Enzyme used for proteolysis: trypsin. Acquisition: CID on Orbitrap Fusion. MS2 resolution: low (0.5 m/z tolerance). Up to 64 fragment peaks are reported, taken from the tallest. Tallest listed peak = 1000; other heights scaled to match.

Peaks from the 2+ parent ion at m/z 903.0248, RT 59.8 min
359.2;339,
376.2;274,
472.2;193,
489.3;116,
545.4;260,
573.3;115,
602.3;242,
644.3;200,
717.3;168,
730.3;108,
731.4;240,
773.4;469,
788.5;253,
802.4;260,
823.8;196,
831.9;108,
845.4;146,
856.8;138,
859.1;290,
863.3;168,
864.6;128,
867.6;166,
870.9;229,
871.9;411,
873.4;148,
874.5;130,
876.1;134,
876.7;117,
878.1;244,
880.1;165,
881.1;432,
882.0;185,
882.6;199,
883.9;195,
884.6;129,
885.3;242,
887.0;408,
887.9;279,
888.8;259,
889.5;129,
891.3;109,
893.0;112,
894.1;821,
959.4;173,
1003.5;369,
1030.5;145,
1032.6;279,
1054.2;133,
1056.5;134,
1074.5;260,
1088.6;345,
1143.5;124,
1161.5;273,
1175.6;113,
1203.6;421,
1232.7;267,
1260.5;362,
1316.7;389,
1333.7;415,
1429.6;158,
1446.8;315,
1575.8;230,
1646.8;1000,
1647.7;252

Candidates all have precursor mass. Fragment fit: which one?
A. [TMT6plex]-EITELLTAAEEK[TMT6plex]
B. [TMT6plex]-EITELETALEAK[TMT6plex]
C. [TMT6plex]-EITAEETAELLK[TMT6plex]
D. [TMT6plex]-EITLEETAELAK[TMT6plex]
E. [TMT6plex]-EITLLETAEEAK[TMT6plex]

[TMT6plex]-EITAEETAELLK[TMT6plex], candidate C.

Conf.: secure
Assigned peaks:
y1 376.2
y2 489.3
y3 602.3
y4 731.4
y5 802.4
y7 1032.6
y8 1161.5
y9 1232.7
y10 1333.7
y11 1446.8
b1 359.2
b2 472.2
b3 573.3
b4 644.3
b5 773.4
b7 1003.5
b8 1074.5
b9 1203.6
b10 1316.7
b8-H2O 1056.5
a3 545.4
a9 1175.6
precursor-H2O²⁺ 894.1